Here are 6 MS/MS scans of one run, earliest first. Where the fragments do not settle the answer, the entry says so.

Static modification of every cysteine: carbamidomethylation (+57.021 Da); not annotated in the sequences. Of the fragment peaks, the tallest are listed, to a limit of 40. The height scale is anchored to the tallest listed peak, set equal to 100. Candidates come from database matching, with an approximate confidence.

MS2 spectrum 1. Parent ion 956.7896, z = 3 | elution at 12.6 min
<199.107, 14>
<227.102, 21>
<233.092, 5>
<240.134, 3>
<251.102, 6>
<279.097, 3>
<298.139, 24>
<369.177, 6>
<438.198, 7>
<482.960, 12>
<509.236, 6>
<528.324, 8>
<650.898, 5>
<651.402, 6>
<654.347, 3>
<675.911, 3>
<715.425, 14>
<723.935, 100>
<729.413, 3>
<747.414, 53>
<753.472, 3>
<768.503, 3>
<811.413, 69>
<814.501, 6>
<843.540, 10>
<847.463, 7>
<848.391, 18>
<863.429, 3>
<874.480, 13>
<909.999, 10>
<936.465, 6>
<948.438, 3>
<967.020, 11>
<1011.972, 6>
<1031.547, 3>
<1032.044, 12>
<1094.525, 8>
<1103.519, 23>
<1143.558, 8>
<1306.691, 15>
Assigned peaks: none
Likeliest peptide: unassigned

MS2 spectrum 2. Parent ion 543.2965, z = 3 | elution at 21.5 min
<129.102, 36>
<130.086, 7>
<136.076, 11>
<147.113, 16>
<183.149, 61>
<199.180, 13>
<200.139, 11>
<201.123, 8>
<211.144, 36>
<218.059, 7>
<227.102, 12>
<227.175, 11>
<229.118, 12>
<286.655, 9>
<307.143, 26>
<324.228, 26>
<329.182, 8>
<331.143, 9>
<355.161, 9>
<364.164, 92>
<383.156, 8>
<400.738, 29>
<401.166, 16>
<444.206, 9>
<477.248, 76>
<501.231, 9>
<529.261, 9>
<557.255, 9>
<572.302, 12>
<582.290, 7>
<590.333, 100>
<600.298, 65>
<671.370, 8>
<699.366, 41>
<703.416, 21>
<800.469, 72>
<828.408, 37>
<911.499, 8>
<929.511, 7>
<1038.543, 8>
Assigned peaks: none
Likeliest peptide: not identified

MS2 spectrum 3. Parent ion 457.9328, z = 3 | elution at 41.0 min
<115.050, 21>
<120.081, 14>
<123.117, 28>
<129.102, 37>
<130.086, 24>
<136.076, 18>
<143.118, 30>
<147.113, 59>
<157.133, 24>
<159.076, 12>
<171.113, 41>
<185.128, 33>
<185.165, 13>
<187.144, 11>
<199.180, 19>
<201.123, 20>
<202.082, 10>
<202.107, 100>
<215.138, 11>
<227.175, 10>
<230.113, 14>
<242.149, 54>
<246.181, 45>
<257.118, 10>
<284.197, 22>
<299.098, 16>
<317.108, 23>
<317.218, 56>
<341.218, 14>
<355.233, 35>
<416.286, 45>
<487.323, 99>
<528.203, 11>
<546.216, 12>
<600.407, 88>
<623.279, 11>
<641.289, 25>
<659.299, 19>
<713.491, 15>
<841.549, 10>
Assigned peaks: none
Likeliest peptide: no confident match

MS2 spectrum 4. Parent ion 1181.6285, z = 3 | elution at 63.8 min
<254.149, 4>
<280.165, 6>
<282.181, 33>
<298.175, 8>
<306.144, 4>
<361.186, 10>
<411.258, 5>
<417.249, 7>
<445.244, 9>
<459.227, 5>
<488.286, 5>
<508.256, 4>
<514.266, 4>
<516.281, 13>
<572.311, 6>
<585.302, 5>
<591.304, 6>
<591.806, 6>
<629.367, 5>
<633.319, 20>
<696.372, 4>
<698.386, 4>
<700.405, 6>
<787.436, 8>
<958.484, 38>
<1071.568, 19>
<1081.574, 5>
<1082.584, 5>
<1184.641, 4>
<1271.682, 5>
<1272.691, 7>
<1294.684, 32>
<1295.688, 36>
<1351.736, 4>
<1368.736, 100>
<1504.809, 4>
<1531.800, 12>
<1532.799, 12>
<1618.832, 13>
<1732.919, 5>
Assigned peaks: none
Likeliest peptide: no peptide assigned

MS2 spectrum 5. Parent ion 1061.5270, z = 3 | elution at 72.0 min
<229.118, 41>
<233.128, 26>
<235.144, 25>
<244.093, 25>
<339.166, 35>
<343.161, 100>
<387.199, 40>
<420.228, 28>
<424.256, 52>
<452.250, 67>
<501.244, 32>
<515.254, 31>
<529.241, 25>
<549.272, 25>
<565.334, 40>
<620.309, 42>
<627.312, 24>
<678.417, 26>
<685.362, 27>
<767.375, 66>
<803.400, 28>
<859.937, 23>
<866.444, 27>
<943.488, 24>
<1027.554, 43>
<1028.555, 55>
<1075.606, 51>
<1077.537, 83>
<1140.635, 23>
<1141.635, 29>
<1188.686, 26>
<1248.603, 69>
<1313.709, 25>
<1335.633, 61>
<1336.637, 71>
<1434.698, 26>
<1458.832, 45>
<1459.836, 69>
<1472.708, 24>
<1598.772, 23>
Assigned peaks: none
Likeliest peptide: no peptide assigned

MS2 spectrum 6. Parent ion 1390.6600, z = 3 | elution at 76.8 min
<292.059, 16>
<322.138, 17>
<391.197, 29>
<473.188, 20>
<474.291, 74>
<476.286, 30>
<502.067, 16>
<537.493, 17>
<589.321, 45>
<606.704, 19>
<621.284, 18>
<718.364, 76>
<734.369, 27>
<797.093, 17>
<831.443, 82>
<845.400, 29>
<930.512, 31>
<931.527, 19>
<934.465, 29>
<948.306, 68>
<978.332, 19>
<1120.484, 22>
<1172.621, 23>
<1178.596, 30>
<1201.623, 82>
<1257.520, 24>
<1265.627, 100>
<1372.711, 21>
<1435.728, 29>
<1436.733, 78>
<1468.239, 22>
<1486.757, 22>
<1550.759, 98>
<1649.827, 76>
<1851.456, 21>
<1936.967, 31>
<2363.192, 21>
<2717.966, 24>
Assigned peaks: none
Likeliest peptide: no reliable match

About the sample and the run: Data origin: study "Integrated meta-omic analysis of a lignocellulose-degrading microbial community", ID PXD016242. The peptides result from digestion with trypsin. Fragment spectra were generated by HCD and measured on Q Exactive.